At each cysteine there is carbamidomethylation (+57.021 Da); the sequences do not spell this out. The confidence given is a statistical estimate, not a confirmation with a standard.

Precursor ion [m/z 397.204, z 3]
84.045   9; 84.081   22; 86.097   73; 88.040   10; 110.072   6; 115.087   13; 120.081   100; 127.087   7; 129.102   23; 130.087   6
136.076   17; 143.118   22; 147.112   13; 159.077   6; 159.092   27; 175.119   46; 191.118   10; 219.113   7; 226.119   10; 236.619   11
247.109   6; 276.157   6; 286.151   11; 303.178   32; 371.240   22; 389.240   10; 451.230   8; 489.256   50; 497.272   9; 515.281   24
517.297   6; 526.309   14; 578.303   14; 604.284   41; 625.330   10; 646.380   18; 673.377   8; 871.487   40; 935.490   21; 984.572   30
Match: DKLSAADWQR 99%
Mods: none
Molecular formula: C51H80N16O17
Cleavages seen: 5 of 9
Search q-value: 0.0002
Neutral mass: 1188.590 Da
Residues whose order the peaks leave open: D1-A5
Assignments: Q-NH3 immonium (84.045), K-NH3 immonium (84.081), L/I immonium (86.097), a1 (88.040), int. SA (159.077), W immonium (159.092), y1 (175.119), b2-H2O (226.119), y3-NH3^2 (236.619), y2-NH3 (286.151), y2 (303.178), y3 (489.256), b5-H2O (497.272), b5 (515.281), y4 (604.284)

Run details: Biological source: Pseudomonas aeruginosa BWHPSA046. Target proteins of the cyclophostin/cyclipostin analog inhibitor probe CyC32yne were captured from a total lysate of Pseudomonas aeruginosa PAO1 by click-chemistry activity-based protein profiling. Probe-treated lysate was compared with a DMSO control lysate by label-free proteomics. Recorded for this sample: strain: PAO1; material: total cell lysate; extract: streptavidin enrichment of desthiobiotin-clicked proteins. The sample was digested using trypsin. Spectra from Q Exactive Plus. Fragment peaks have been charge-reduced to 1+ wherever their charge could be determined.